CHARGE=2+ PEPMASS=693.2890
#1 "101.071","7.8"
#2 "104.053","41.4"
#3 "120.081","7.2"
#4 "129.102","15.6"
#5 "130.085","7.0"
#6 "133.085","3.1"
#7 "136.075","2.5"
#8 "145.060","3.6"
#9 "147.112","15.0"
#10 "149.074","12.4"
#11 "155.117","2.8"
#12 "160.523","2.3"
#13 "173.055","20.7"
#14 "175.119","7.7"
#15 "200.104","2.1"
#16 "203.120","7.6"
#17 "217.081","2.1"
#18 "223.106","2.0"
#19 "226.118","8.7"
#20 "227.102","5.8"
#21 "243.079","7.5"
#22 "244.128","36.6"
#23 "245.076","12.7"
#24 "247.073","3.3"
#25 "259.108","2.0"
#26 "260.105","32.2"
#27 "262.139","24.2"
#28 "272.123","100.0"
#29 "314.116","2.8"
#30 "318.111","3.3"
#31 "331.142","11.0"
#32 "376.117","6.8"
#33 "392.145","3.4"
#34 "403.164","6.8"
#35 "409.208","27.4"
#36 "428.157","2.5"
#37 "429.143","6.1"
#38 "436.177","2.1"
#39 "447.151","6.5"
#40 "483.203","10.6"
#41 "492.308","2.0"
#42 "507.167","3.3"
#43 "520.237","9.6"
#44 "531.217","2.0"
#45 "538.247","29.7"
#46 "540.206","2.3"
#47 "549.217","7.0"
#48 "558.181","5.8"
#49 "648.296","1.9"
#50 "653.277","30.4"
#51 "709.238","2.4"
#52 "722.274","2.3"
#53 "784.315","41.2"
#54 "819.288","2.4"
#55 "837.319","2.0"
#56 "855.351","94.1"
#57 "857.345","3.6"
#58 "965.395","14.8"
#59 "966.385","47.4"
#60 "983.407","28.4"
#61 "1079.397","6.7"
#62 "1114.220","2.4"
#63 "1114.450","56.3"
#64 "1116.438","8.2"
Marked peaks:
m/z 147.112: y_1 +K
m/z 262.139: y_2 +D
m/z 409.208: y_3 +F
m/z 538.247: y_4 +E
m/z 653.277: y_5 +D
m/z 784.315: y_6 +M
m/z 855.351: y_7 +A
m/z 983.407: y_8 +Q
m/z 1114.450: y_9 +M
m/z 173.055: b_2 +DG
m/z 272.123: b_3 +V
m/z 403.164: b_4 +M
m/z 531.217: b_5 +Q
m/z 129.102: y_1-H2O
m/z 130.085: y_1-NH3
m/z 520.237: y_4-H2O
m/z 965.395: y_8-H2O
m/z 966.385: y_8-NH3
m/z 483.203: y_8-H2O^2+
m/z 549.217: y_9-NH3^2+
m/z 145.060: a_2
m/z 244.128: a_3
m/z 200.104: int QA
m/z 217.081: int DE-CO
m/z 245.076: int DE
m/z 247.073: int MD
m/z 260.105: int MQ
m/z 318.111: int AMD
m/z 331.142: int MQA
m/z 376.117: int MDE
m/z 392.145: int DEF
m/z 447.151: int AMDE
m/z 507.167: int DEFD
m/z 101.071: Imm-Q
m/z 104.053: Imm-M
m/z 120.081: Imm-F
Candidate peptides:
1) DGVMQAMDEFDK 99%
Chemical formula: C57H88N14O22S2
Monoisotopic mass: 1384.5639 Da
Precursor error: -0.3 ppm
Intensity explained: 87%
Bond coverage: 10 of 11
Source protein: Ciliary microtubule inner protein 2A (CIMIP2A, Q6J272)
Protein's organism: Homo sapiens
Neutral mass: 1384.563 Da

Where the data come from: Sampled organism(s): Homo sapiens. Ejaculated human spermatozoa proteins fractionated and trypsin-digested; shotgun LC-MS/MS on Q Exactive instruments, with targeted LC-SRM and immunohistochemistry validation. Sample conditions: material: ejaculated spermatozoa. For digestion, trypsin was used. Precursor fragmentation: HCD.